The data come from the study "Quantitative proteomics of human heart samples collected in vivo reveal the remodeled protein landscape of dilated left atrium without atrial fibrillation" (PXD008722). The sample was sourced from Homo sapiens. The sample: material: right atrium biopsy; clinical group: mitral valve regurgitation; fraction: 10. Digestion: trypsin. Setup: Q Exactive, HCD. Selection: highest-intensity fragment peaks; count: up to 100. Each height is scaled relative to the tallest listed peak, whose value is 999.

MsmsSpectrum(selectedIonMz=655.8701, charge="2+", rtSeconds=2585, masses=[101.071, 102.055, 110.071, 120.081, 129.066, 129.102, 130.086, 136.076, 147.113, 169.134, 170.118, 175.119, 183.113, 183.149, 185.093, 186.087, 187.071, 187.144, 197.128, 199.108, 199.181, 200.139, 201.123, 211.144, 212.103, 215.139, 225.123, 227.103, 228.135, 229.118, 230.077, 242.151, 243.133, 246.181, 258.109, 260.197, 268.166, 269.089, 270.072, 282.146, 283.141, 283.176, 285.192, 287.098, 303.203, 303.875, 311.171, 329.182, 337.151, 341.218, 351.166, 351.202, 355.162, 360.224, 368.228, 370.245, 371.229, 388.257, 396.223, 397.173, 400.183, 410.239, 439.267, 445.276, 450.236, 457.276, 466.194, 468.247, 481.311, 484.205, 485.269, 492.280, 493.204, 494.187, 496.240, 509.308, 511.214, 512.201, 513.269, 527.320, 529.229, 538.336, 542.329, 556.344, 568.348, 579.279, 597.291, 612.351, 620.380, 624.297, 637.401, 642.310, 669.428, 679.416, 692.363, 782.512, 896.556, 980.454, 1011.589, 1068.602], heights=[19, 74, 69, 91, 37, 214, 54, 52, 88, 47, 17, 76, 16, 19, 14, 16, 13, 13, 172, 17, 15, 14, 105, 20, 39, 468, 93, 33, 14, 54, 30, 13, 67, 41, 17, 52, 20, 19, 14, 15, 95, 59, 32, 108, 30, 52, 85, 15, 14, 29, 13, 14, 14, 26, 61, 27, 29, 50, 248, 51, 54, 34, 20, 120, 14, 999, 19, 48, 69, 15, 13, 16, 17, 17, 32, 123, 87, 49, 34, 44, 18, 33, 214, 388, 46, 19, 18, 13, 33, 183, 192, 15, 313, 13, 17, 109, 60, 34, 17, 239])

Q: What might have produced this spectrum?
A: Q[+0.9840]IGDNLIVPGGVK - 0.99

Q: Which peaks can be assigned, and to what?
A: 102.06 [a1]; 129.10 [y1-18]; 130.09 [y1-17]; 147.11 [y1]; 169.13 [int. VP-28]; 197.13 [int. VP]; 200.14 [int. NL-28]; 212.10 [int. PGG]; 215.14 [a2]; 225.12 [b2-18]; 228.14 [int. NL]; 230.08 [int. DN]; 243.13 [b2]; 246.18 [y2]; 282.15 [b3-18]; 285.19 [y3-18]; 287.10 [int. GDN]; 303.20 [y3]; 311.17 [int. VPGG]; 341.22 [int. NLI]; 360.22 [y4]; 397.17 [b4-18]; 400.18 [int. IGDN]; 457.28 [y5]; 511.21 [b5-18]; 512.20 [b5-17]; 529.23 [b5]; 556.34 [y6]; 624.30 [b6-18]; 642.31 [b6]; 669.43 [y7]; 782.51 [y8]; 896.56 [y9]; 1011.59 [y10]; 1068.60 [y11]

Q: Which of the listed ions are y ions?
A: y1, y2, y3, y4, y5, y6, y7, y8, y9, y10 and y11.

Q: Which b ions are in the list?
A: b2, b5 and b6.

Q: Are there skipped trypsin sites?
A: Missed cleavages: none.

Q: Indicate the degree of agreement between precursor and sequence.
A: Theory gives m/z 655.8694; the error is then +1.1 ppm.